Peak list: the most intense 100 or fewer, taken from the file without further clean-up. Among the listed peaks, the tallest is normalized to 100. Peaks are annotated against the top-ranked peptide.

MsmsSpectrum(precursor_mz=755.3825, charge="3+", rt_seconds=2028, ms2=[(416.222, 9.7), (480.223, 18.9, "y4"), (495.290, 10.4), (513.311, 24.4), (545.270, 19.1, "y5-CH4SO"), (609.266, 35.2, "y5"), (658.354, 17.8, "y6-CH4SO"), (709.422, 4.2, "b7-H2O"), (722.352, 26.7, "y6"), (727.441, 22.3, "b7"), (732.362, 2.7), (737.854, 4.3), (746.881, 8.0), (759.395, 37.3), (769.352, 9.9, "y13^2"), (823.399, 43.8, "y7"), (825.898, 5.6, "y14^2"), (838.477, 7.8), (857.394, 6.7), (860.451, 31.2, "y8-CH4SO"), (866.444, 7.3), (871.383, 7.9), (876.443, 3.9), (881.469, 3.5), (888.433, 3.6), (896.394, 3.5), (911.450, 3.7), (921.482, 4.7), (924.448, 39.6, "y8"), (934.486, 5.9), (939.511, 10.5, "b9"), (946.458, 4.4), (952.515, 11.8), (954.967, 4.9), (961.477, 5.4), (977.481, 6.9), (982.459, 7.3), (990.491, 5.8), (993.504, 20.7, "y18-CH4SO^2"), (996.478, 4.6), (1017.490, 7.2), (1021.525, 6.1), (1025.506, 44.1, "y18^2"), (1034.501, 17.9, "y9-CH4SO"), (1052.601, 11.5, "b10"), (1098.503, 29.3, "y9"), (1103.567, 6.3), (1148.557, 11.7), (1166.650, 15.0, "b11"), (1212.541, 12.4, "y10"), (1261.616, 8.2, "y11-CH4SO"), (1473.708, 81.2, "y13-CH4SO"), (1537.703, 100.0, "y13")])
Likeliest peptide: TIAAEKLPDLNC[Propionamide]TTIESAM[Oxidation]R [strong, 90%]
Mods: propionamide on C12 and oxidation on M19
Theoretical neutral mass: 2263.1188 Da
Error: +3.0 ppm
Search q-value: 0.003
Precursor neutral mass: 2263.126 Da
Order not fixed by the main ion series: T1-I2, A3-K6, P8-D9, S17-R20

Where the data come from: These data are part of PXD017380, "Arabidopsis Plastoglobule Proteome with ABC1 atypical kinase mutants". organism=Arabidopsis thaliana. Conditions of this sample: strain: Col-0; time: 2.5 weeks growth; medium: soil, 16 hour photoperiod. Protease for the digest: trypsin. The mass spectrometer was Q Exactive.